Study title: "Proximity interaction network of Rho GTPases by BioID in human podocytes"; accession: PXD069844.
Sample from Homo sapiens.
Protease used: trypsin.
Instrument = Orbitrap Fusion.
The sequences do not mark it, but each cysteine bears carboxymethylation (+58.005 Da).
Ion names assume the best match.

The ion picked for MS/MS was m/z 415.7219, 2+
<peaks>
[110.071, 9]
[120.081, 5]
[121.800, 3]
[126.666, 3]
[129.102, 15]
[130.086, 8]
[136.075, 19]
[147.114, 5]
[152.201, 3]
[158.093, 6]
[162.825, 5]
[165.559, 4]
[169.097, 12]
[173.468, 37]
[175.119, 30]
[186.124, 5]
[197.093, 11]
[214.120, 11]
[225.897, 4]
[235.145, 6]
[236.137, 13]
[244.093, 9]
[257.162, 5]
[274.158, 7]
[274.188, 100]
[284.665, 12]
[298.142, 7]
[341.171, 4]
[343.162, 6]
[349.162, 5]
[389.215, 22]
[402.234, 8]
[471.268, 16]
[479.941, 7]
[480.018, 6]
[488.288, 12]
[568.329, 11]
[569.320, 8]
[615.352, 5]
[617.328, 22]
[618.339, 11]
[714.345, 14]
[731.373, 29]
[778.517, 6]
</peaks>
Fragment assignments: {"y1": 175.119, "y2": 274.188, "y3": 389.215, "y4": 488.288, "y5": 617.328, "y6": 731.373, "b2": 214.120, "b3": 343.162, "y1-NH3": 158.093, "y2-NH3": 257.162, "y6-NH3": 714.345, "b2-NH3": 197.093, "a2": 186.124, "internal NE": 244.093}
Peptide matches:
1) VNEVDVR: 99%
Formula: C34H59N11O13 | Monoisotopic mass: 829.4294 Da | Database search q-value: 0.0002 | Precursor neutral mass: 829.429 Da | Residues the ladder does not order: none